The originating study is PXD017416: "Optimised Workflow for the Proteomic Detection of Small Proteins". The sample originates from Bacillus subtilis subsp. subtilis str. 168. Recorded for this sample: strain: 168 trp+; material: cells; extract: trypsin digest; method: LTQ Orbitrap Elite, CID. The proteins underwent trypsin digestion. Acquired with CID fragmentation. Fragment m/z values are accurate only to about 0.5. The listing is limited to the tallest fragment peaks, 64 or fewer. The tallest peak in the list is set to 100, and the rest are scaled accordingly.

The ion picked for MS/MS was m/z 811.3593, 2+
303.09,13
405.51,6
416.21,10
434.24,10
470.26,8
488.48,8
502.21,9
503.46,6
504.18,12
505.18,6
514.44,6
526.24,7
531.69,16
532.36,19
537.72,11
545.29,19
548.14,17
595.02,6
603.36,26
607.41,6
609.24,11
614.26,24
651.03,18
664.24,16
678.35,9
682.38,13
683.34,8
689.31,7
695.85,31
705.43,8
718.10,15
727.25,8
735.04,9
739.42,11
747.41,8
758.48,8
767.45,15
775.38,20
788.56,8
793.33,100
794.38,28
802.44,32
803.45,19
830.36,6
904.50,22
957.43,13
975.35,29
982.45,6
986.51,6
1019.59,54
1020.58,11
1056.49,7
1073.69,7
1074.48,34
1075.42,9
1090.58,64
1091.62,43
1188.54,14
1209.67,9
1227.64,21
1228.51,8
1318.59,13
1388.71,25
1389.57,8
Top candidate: (+57.02)-SSYHADEQVNEASK [0.70] / something else [0.30]
Identified fragments: 434.24 y4 | 548.14 y5 | 775.38 y7 | 904.50 y8 | 1019.59 y9 | 1090.58 y10 | 1227.64 y11 | 614.26 y11++ | 695.85 y12++ | 739.42 y13++ | 532.36 b4 | 603.36 b5 | 718.10 b6 | 975.35 b8 | 488.48 b8++ | 1074.48 b9 | 1188.54 b10 | 595.02 b10++ | 1388.71 b12 | 416.21 y4-H2O | 758.48 y7-NH3 | 1073.69 y10-NH3 | 1209.67 y11-H2O | 514.44 b4-H2O | 830.36 b7-NH3 | 957.43 b8-H2O | 1056.49 b9-H2O | 504.18 a4 | 802.44 p-H2O++ | 1020.58 y9 iso1 | 1075.42 b9 iso1 | 1091.62 y10 iso1 | 1228.51 y11 iso1 | 1389.57 b12 iso1